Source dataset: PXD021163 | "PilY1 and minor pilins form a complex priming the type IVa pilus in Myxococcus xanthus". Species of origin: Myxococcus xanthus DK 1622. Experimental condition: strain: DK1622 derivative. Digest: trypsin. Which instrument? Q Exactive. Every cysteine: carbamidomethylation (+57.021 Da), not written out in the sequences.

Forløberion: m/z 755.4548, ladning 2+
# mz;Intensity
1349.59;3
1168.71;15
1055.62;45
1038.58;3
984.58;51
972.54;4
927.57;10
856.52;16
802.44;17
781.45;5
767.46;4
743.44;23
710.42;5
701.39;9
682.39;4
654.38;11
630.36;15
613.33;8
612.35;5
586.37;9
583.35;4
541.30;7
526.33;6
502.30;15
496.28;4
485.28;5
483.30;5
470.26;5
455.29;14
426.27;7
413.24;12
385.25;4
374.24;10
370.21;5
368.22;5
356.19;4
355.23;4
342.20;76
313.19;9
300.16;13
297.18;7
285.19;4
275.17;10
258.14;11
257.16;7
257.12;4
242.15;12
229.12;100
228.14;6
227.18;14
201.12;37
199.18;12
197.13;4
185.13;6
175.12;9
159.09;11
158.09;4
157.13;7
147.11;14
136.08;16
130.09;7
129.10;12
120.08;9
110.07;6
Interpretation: DLLLAGALLQQVQK - 99%
Modifications: none
Mass error: +1.6 ppm
Explained intensity: 77%
Bonds covered: 12 of 13
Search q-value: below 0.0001
Protein: OB-fold nucleic acid binding domain protein (MXAN_2808, Q1D8J8)
Position in protein: 232-245
Order not shown by the fragments: D1-L2
Ion assignments: b2 = 229.12, b3 = 342.20, y9 = 984.58, y10 = 1055.62, a2 = 201.12, y6 = 743.44, y7 = 856.52, y11 = 1168.71, y5 = 630.36, y4 = 502.30, b4 = 455.29, y1 = 147.11, internal LL = 227.18, internal LQ = 242.15, internal LL-CO = 199.18, y1-H2O = 129.10, b7 = 654.38, y2-NH3 = 258.14, y2 = 275.17, y3 = 374.24, y8 = 927.57, internal LAGA = 313.19, y5-NH3 = 613.33, y1-NH3 = 130.09, y2-H2O = 257.16, internal LA-CO = 157.13, internal ALLQ = 426.27, internal QV = 228.14, internal LA = 185.13, b5 = 526.33, y4-NH3 = 485.28, internal LLQQ = 483.30, internal LQQ = 370.21, b8 = 767.46, internal QQV = 356.19, b6 = 583.35, internal QQ = 257.12, internal LLQ = 355.23
Probable co-eluting peptide: STWNFHLGGEYGITDALQVR (3+), giving y1 = 175.12, y5 = 586.37, y6 = 701.39, y7 = 802.44, b12 = 1349.59